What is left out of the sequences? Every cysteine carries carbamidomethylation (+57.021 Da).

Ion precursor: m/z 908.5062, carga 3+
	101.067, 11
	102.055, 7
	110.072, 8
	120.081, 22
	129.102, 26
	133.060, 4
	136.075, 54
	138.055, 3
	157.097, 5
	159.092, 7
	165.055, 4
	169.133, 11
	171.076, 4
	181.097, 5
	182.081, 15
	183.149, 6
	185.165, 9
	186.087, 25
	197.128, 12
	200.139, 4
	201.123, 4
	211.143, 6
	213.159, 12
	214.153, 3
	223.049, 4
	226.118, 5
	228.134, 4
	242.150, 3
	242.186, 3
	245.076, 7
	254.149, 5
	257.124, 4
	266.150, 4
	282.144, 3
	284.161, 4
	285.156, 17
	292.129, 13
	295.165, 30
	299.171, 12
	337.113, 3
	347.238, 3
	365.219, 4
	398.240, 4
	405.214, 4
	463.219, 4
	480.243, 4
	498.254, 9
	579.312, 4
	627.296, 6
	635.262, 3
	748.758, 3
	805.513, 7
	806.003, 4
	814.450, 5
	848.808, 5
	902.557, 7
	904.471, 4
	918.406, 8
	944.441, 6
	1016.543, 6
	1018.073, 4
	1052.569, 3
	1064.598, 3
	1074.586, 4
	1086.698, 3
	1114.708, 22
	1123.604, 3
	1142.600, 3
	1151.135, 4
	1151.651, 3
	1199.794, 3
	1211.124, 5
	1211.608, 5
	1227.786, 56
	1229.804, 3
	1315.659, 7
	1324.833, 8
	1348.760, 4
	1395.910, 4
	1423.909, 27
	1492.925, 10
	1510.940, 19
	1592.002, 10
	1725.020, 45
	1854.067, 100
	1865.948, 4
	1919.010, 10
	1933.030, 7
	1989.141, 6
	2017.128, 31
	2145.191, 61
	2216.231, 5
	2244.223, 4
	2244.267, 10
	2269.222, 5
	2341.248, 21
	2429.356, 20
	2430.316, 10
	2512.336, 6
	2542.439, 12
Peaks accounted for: 182.081 y1 +Y, 295.165 y2 +L, 480.243 y4 +GQ, 579.312 y5 +V, 213.159 b2 +VL, 902.557 b7, 1114.708 b9 +VI, 1227.786 b10 +L, 1324.833 b11 +P, 1423.909 b12 +V, 1510.940 b13 +S, 805.513 b14 2+ +V, 1725.020 b15 +D, 1854.067 b16 +E, 2017.128 b17 +Y, 2145.191 b18 +Q, 2244.267 b19 +V, 1151.135 b20 2+ +G, 2429.356 b21 +Q, 2542.439 b22 +L, 405.214 y3-H2O, 463.219 y4-NH3, 365.219 b6-NH3 2+, 1492.925 b13-H2O, 1592.002 b14-H2O, 1064.598 b18-NH3 2+, 185.165 a2, 1086.698 a9, 1199.794 a10, 1395.910 a12, 1989.141 a17, 129.102 internal VG-CO, 157.097 internal VG, 169.133 internal PV-CO, 183.149 internal LP-CO, 186.087 internal GQ, 197.128 internal PV, 200.139 internal QV-CO, 211.143 internal LP, 214.153 internal QL-CO, 228.134 internal QV, 242.150 internal QL, 242.186 internal LK, 245.076 internal DE, 266.150 internal PVS-H2O, 284.161 internal PVS, 285.156 internal QVG, 292.129 internal YQ, 299.171 internal GQL, 398.240 internal VGQL, 498.254 internal PVSVD, 627.296 internal PVSVDE, 102.055 imm E, 136.075 imm Y
Peptide: VLLKEYRVILPVSVDEYQVGQLY
Confidence in the match: 0.99
Modified residues: none
Monoisotopic mass: 2722.4946 Da
Error: +0.8 ppm
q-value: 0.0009
Protein: Phosphatidylinositol transfer protein alpha isoform (Pitpna, P53810)
Species: Mus musculus
Observed mass: 2722.497 Da
Stretches of unproven order: V1-L2, L3-R7, V8-I9

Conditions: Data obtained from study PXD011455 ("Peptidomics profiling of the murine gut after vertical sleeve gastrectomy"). The sample derives from Mus musculus. Sample conditions: extract: 80% acetonitrile supernatant, HLB solid phase extraction, reduced and alkylated peptides. Proteolytic digestion was not part of the sample preparation. Spectrometer: Q Exactive.